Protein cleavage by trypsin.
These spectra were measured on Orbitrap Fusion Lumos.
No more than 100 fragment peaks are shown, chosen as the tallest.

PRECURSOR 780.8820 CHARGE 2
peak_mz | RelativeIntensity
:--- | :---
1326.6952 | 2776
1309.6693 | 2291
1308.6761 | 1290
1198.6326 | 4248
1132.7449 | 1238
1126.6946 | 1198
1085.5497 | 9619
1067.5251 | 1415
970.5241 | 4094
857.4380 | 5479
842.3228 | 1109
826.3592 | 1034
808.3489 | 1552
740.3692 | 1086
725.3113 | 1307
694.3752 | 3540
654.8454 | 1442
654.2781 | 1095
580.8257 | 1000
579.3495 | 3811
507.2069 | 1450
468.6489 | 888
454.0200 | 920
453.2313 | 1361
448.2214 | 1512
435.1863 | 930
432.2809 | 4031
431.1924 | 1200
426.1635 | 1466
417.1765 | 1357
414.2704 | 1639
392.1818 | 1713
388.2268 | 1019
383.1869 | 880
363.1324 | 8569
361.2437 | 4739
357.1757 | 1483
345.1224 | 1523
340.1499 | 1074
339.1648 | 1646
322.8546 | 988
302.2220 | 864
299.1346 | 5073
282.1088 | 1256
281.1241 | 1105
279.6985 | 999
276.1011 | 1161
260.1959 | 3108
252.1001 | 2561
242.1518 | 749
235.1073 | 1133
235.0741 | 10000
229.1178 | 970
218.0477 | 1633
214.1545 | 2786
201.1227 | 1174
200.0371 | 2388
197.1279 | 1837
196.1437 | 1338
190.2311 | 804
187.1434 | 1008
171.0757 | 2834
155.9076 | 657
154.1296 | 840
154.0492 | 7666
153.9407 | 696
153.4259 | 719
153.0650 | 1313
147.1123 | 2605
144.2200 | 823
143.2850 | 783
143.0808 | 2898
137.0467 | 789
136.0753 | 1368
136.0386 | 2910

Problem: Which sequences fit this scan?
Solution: SM(+15.99)QIDLYDFATLK
Confidence in the match: firm, 99%

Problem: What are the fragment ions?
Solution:
mz,ion
136.0753,imm. Y
147.1123,y1
171.0757,b2-CH4SO
201.1227,int(ID-CO)
214.1545,int(QI-CO)
229.1178,int(ID)
235.0741,b2
242.1518,int(QI)
260.1959,y2
276.1011,int(M(+15.99)Q)
299.1346,b3-CH4SO
345.1224,b3-H2O
357.1757,int(QID)
361.2437,y3
363.1324,b3
392.1818,int(DLY)
414.2704,y4-H2O
426.1635,int(YDF)
432.2809,y4
435.1863,int(DFAT)
507.2069,int(DLYD)
579.3495,y5
654.8454,y11-H2O²⁺
694.3752,y6
857.4380,y7
970.5241,y8
1085.5497,y9
1198.6326,y10
1308.6761,y11-H2O
1309.6693,y11-NH3
1326.6952,y11

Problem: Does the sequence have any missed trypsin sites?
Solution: It has none.

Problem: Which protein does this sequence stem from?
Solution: Peptidase family S9B, dipeptidylpeptidase IV domain protein (Fjoh_1419, A5FK22), residues 61 to 73.

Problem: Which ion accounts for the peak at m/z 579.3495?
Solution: m/z 579.3495 is due to y5, that is, the last 5 residues (FATLK), charge 1+.